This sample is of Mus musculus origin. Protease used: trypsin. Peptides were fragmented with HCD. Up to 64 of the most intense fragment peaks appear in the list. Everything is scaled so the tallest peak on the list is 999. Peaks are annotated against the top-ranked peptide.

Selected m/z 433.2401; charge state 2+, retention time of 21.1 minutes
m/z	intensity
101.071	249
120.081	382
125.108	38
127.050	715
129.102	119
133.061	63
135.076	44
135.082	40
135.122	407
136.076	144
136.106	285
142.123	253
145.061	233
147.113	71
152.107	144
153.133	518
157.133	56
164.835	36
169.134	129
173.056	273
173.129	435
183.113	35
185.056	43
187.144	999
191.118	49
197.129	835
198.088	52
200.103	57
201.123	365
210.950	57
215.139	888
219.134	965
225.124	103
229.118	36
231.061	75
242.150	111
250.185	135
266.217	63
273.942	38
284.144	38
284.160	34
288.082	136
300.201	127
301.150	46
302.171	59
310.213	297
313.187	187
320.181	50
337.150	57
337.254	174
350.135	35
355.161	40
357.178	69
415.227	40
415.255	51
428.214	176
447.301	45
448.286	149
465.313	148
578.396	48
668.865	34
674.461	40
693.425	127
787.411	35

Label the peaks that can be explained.
immonium Q = 101.071, y1-H2O = 135.122, y1-NH3 = 136.106, a2 = 145.061, y1 = 153.133, b2 = 173.056, y2 = 266.217, b3 = 288.082, y3 = 337.254, y4-H2O = 447.301, y4-NH3 = 448.286, y4 = 465.313, y5 = 578.396, y6 = 693.425

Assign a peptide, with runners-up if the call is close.
GDDLQAIK(+6) [confident]

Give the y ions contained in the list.
y1, y2, y3, y4, y5 and y6.

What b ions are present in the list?
b2 and b3.